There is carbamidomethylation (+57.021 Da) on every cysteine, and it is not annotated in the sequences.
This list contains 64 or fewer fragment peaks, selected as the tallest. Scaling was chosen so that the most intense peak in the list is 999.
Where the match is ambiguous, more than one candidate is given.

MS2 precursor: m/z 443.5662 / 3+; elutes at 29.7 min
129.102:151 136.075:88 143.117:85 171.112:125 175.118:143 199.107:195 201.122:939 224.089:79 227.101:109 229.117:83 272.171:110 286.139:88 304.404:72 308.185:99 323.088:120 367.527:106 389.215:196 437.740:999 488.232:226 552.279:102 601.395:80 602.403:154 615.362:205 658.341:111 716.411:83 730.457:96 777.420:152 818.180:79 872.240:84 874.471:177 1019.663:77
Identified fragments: 175.12 -> y1 +R; 552.28 -> y4 +ETF; 874.47 -> y7 +PPK; 437.74 -> y7^2; 367.53 -> y9^3 +PE; 229.12 -> b2 +DL; 777.42 -> b7; 389.22 -> b7^2; 201.12 -> a2; 199.11 -> PE-28 internal; 227.10 -> PE internal
Assignment: DLPEPPKETFR (90%)
Mods: none
Formula: C60H93N15O19
Theoretical neutral mass: 1327.6772 Da
Share of listed intensity explained: 59%
Cleavages seen: 4 of 10
Protein match: Iron-sulfur cluster binding protein (MSMEI_0578, I7G3K6)
Protein positions: 467-477
Protein's organism: Mycolicibacterium smegmatis
Neutral mass: 1327.677 Da

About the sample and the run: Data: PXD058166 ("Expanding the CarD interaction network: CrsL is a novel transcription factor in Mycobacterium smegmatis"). This sample is of Mycolicibacterium smegmatis origin. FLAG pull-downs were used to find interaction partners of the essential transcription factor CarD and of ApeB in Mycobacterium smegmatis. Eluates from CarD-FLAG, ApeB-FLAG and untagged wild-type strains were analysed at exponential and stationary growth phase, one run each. Anti-FLAG M2 resin immunoprecipitation from lysates, elution with 3x FLAG peptide, tryptic digestion; nanoLC on Acclaim PepMap100 50 cm column coupled to Orbitrap Fusion Lumos, label-free. The sample: material: cells; genotype: CarD-FLAG; treatment: anhydrotetracycline induction; dose: 1 ng/mL anhydrotetracycline; time: stationary phase (24 h); medium: Middlebrook 7H9 with 0.2% glycerol and 0.05% Tween 80; extract: anti-FLAG immunoprecipitation eluate. Enzyme: trypsin. The peptide ions were fragmented by HCD; the mass spectrometer was Orbitrap Fusion Lumos.